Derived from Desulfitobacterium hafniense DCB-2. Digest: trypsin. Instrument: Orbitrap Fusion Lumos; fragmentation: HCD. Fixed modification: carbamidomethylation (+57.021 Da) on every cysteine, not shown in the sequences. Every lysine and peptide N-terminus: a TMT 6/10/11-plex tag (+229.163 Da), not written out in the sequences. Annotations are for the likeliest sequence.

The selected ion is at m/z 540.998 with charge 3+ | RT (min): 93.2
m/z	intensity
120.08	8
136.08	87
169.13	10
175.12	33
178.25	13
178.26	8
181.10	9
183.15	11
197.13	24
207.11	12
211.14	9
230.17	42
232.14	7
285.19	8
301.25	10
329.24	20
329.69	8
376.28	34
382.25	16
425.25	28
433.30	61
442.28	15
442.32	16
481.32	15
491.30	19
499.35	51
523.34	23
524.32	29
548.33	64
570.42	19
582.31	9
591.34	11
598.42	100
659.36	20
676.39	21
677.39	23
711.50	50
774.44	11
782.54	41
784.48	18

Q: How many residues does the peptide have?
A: Its length is 11 residues.

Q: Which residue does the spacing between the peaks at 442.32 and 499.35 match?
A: Gap 57.03: glycine (G), residue mass 57.02.

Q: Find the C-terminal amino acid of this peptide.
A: Lysine, symbol K.

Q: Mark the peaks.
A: immonium Y 136.08, whole tag 230.17, a1 301.25, b1 329.24, y4-H2O++ 329.69, y1 376.28, y2 433.30, b2 442.32, b3 499.35, y3 548.33, a4 570.42, b4 598.42, y4-NH3 659.36, y4 676.39, b5 711.50, b6 782.54

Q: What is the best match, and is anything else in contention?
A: VIGVIAYQDGK [0.99]